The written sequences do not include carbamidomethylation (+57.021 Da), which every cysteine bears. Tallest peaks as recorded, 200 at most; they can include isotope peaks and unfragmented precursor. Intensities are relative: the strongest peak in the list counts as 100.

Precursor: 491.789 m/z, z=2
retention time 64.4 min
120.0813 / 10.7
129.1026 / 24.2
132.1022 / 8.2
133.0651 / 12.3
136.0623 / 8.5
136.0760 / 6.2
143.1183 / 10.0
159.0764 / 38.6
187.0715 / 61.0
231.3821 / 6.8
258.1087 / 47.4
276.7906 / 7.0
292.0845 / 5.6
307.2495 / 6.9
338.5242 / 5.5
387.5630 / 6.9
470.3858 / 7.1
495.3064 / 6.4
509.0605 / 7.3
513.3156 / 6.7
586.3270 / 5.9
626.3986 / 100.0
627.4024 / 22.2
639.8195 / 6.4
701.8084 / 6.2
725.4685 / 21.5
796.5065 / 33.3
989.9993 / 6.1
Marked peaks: y1 +L 132.1022, y6 626.3986, y7 +V 725.4685, y8 +A 796.5065, b2 +DA 187.0715, b3 +A 258.1087, a2 159.0764, internal PRGAL 495.3064, y6+i 627.4024
Putative IDs:
- DAAVPRGALL (probable, 90%)
Elemental formula: C43H75N13O13
From protein: Uncharacterized protein LOC113496879 (LOC113496879, A0A7E5VUP5)
Position in protein: 1362-1371
Neutral mass: 981.563 Da

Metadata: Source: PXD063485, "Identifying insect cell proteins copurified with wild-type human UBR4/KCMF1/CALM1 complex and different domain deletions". Taxon: Trichoplusia ni. Sample conditions: strain: High Five cells; material: purified recombinant human UBR4/KCMF1/CALM1 complex with copurified insect proteins; extract: HisTrap affinity and size-exclusion purification. Protease for the digest: Asp-N. The mass spectrometer used was Orbitrap Exploris 480, with HCD as the fragmentation method.